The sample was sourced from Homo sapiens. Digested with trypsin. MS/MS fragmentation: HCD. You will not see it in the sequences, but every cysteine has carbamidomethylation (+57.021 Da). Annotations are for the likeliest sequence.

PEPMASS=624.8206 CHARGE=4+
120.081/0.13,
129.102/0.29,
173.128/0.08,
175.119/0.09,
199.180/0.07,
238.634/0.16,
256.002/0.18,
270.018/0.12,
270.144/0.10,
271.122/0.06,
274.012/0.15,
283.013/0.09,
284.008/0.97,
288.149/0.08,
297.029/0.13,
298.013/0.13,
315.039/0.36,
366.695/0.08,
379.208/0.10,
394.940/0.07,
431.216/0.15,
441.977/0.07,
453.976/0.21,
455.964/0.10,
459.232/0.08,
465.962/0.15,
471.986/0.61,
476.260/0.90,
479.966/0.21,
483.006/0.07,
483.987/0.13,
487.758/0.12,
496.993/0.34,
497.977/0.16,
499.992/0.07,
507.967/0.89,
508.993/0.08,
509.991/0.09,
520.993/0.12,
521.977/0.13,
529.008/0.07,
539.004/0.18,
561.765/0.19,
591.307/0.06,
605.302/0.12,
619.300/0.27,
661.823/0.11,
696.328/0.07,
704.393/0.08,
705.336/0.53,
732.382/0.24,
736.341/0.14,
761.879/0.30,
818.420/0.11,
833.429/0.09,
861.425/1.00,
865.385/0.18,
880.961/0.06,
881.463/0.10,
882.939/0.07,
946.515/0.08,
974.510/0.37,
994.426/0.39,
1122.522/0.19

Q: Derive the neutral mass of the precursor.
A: Take the m/z, subtract 1.00728, multiply what remains by 4, and you get 2495.253 Da.

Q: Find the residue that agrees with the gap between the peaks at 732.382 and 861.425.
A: The gap is 129.043, which matches glutamate (E), residue mass 129.043.

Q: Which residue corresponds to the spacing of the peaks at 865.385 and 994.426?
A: The spacing comes out at 129.041. That corresponds to glutamate (E), residue mass 129.043.

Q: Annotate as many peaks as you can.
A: 175.119 [y1 +R], 379.208 [y3 +GF], 476.260 [y4 +P], 238.634 [y4++], 605.302 [y5 +E], 736.341 [y6 +M], 865.385 [y7 +E], 994.426 [y8 +E], 1122.522 [y9 +K], 561.765 [y9++], 661.823 [y11++ +SI], 705.336 [y12++ +S], 761.879 [y13++ +I], 818.420 [y14++ +I], 882.939 [y15++ +E], 288.149 [b2 +MR], 619.300 [b5 +PSF], 732.382 [b6 +L], 366.695 [b6++], 861.425 [b7 +E], 431.216 [b7++], 974.510 [b8 +I], 487.758 [b8++], 880.961 [b15++], 459.232 [y4-NH3], 696.328 [y12-H2O++], 271.122 [b2-NH3], 591.307 [a5], 704.393 [a6], 833.429 [a7], 946.515 [a8], 120.081 [immonium F], 881.463 [b15++ isotope]

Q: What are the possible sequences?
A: MRPSFLEIISSIKEEMEPGFR
Confidence: 0.99

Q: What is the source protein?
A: Insulin-like growth factor 1 receptor (IGF1R, P08069), residues 1255 to 1275.